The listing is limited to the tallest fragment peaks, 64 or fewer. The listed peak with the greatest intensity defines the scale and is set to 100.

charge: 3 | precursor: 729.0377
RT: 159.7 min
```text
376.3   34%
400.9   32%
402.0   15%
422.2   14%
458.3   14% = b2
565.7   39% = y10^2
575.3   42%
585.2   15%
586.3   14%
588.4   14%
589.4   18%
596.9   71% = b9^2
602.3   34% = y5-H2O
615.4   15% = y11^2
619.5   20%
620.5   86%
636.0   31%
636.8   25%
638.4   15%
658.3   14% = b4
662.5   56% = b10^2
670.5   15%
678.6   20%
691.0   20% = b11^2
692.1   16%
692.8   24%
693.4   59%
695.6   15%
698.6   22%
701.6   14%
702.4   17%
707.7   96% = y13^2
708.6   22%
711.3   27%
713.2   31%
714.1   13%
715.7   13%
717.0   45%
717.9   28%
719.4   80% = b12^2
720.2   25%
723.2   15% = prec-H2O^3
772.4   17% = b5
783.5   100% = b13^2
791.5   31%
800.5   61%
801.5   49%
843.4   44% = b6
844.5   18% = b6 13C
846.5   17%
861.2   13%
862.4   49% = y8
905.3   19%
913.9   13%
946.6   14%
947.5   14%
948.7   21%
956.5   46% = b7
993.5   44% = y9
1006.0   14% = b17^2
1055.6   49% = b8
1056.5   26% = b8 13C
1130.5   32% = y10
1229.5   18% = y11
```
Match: (+229.16)-LDAENAIVHMGGQW(+31.99)LGGR, 0.85
Molecular formula: C91[13C]4H150N27[15N]O29S | Theoretical neutral mass: 2184.0949 Da | Precursor error: -1.6 ppm | Share of listed intensity explained: 47% | Bonds covered: 12 of 17 | Protein's organism: Homo sapiens | Measured neutral mass: 2184.091 Da | Residues the ladder does not order: L1-D2, A3-E4, W14-G17

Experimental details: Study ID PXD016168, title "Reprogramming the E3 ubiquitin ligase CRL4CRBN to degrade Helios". Sample organism: Homo sapiens. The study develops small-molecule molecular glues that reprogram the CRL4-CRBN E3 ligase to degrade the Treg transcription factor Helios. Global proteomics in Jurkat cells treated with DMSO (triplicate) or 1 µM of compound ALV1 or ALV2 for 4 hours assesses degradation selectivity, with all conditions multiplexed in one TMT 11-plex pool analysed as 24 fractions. Sample conditions: run type: fraction series; strain: Jurkat; material: cells; health: T-cell acute lymphoblastic leukemia cell line; time: 4 hours; tmt channels: vehicle (DMSO) x3, ALV1 1 µM, ALV2 1 µM; fraction: 2. Enzyme: trypsin. Acquired on Orbitrap Fusion Lumos with CID. Fragment m/z values are accurate only to about 0.5.